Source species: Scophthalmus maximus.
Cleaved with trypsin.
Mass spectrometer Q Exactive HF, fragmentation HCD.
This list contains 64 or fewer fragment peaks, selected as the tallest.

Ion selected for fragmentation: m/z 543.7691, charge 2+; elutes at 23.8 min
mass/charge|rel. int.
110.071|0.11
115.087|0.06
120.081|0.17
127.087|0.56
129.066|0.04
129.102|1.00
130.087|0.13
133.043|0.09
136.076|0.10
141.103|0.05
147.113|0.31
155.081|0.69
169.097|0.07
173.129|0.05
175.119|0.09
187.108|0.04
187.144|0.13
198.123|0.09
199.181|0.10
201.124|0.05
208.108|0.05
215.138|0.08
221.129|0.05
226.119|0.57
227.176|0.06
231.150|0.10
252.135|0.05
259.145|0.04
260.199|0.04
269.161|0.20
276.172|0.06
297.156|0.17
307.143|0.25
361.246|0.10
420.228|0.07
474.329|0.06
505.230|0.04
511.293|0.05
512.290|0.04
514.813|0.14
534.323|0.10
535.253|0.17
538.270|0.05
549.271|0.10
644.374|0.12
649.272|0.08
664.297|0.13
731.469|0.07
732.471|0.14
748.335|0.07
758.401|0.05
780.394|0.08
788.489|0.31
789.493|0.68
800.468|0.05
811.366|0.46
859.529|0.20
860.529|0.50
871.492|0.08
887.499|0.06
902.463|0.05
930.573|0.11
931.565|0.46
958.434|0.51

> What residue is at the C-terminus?
K (lysine).

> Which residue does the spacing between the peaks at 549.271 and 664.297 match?
It works out to 115.026, which fits aspartate (D) (residue mass 115.027).

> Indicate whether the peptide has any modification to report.
Yes, it bears carbamidomethylation on C7.

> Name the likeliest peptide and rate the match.
1) KFFDELC(cam)K 0.99

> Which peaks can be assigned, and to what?
120.08 -> imm. F; 129.10 -> y1-H2O; 130.09 -> y1-NH3; 133.04 -> imm. C(cam); 147.11 -> y1; 259.15 -> b2-NH3; 276.17 -> b2; 307.14 -> y2; 420.23 -> y3; 505.23 -> internal-FDEL; 535.25 -> precursor-NH3++; 538.27 -> b4; 549.27 -> y4; 664.30 -> y5; 780.39 -> b6; 811.37 -> y6; 958.43 -> y7
Probable second peptide in the scan: GPAAGGTVITIK [z=2] - 155.08 -> b2; 226.12 -> b3; 260.20 -> y2; 297.16 -> b4; 361.25 -> y3; 474.33 -> y4; 731.47 -> y7; 788.49 -> y8; 859.53 -> y9